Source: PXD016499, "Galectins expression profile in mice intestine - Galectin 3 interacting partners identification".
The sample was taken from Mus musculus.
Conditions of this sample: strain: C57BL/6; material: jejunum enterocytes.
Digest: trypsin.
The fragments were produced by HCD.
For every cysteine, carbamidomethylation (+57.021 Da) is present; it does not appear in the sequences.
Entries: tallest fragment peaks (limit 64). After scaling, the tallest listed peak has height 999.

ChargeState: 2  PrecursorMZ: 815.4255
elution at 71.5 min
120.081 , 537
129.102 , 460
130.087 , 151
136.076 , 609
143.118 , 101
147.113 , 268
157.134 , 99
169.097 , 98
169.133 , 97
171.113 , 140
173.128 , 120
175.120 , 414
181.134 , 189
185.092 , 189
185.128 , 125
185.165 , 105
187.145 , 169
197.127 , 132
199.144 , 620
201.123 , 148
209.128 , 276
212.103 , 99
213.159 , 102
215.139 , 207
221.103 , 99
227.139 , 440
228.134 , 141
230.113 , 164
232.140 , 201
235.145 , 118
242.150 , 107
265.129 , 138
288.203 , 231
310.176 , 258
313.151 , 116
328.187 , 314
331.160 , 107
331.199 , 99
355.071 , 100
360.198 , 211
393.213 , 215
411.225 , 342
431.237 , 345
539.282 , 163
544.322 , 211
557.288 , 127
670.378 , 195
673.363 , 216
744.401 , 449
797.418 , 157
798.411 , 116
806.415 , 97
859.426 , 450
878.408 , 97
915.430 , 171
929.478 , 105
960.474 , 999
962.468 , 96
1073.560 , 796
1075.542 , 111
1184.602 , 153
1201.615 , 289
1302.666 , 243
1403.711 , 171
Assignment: (+42.01)-ALTTQLTDAELAQGR (more likely than not, 80%)
Observed mass: 1628.836 Da
Peak identities: internal LA-CO = 157.134 | y1 = 175.120 | internal LA = 185.128 | internal LT-CO = 187.145 | internal LT-H2O = 197.127 | a2 = 199.144 | b2-H2O = 209.128 | internal TQ-H2O = 212.103 | internal LT = 215.139 | b2 = 227.139 | internal TQ = 230.113 | y2 = 232.140 | internal QL = 242.150 | b3-H2O = 310.176 | internal TTQ-H2O = 313.151 | b3 = 328.187 | internal TTQ = 331.160 | y3 = 360.198 | b4-H2O = 411.225 | y4 = 431.237 | b5-H2O = 539.282 | y5 = 544.322 | b5 = 557.288 | b6 = 670.378 | y6 = 673.363 | y7 = 744.401 | precursor-H2O²⁺ = 806.415 | y8 = 859.426 | y9 = 960.474 | y10 = 1073.560 | y11 = 1201.615 | y12 = 1302.666 | y13 = 1403.711